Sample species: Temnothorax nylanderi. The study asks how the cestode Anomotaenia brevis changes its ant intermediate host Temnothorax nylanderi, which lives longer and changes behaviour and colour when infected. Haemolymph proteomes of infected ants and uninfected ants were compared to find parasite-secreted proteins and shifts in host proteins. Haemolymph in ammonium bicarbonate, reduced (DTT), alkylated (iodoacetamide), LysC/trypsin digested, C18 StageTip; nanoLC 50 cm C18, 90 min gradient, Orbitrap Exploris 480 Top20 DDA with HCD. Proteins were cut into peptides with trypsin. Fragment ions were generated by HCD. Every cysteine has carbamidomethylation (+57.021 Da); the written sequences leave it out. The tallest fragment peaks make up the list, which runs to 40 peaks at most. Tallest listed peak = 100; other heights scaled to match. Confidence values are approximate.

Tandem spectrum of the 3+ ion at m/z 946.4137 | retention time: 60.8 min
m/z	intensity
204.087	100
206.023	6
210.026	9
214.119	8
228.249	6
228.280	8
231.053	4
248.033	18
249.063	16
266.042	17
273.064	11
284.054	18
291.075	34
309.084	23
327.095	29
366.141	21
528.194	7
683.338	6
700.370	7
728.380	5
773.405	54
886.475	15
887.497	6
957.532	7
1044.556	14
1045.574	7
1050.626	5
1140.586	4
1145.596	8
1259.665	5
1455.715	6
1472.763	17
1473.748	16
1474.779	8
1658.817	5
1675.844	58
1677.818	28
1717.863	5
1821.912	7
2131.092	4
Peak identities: 204.087: HexNAc oxonium | 214.119: b2 | 366.141: HexHexNAc oxonium | 528.194: Hex2HexNAc oxonium | 683.338: b7-17 | 700.370: b7 | 773.405: y7 | 886.475: y8 | 957.532: y9 | 1044.556: y10 | 1145.596: y11 | 1259.665: y12 | 1472.763: Y0 | 1675.844: Y1 | 1821.912: Y1+Fuc
Candidates, best first: {"NVNTSALPSIEEAK carrying about 1362 Da of N-glycan of unsettled composition, taking the precursor as the M+2 isotope peak": "highly likely"}
Measured neutral mass: 2836.219 Da